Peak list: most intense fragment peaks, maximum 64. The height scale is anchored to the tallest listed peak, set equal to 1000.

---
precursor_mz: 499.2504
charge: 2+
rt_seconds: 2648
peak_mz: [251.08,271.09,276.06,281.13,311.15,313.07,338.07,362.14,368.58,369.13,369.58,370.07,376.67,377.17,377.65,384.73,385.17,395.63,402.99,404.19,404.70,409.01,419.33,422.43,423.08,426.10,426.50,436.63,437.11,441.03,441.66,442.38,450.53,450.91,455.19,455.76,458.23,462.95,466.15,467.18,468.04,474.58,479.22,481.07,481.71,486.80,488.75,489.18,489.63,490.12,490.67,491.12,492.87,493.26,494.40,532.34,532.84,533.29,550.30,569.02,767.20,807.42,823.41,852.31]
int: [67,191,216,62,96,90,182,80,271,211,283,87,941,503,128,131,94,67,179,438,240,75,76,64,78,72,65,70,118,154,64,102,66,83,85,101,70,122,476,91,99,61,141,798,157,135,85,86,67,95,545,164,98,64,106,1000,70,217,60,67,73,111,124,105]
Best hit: SCFQPLFR (0.95)
Molecular formula: C46H68N12O11S | Mass error: +1.1 ppm | Bond coverage: 5 of 7 | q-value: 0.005 | Order not shown by the fragments: P5-F7
Peak assignments: 338.07 b(3)+; 404.19 y(6)++; 455.76 y(7)++; 466.15 b(4)+; 467.18 b(4)+ isotope; 490.67 precursor-H2O++; 532.34 y(4)+; 807.42 y(6)+; 823.41 b(7)+

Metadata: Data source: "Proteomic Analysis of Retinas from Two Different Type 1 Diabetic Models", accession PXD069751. organism=Mus musculus. Recorded for this sample: material: retina. The digest was prepared with trypsin. Run on Orbitrap Eclipse, fragmented with CID. Fragment tolerance: 0.5 m/z.